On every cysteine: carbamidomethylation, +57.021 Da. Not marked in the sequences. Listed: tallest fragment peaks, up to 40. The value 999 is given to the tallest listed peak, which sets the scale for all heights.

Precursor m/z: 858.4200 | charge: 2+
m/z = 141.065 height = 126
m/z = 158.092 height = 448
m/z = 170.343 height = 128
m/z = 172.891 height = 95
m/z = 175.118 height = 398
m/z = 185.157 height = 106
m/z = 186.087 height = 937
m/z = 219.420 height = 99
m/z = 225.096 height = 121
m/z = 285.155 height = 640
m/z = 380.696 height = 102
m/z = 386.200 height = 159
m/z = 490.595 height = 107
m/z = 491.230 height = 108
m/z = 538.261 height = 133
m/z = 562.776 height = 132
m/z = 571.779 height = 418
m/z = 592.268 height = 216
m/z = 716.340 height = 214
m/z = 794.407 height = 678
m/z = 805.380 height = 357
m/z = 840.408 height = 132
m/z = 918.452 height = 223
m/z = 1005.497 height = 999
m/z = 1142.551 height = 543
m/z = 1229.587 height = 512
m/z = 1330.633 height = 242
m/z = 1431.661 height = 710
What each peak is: 175.118 (y_1 +R), 491.230 (y_5), 592.268 (y_6 +T), 805.380 (y_8 +NV), 918.452 (y_9 +L), 1005.497 (y_10 +S), 1142.551 (y_11 +H), 571.779 (y_11^2), 1229.587 (y_12 +S), 1330.633 (y_13 +T), 1431.661 (y_14 +T), 716.340 (y_14^2), 186.087 (b_2 +NA), 285.155 (b_3 +V), 386.200 (b_4 +T), 562.776 (b_11^2), 158.092 (a_2), 225.096 (int. SH)
Ranking:
* NAVTTSHSLNVTGGSDR - 0.99
Bonds covered: 11 of 16; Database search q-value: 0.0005; Observed mass: 1714.825 Da; Residues the ladder does not order: N1-A2, N10-V11, G13-D16

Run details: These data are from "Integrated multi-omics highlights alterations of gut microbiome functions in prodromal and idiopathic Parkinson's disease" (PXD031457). Conditions of this sample: organism: human gut metagenome; material: feces. For digestion, trypsin was used. Tandem mass spectra were obtained on Q Exactive HF.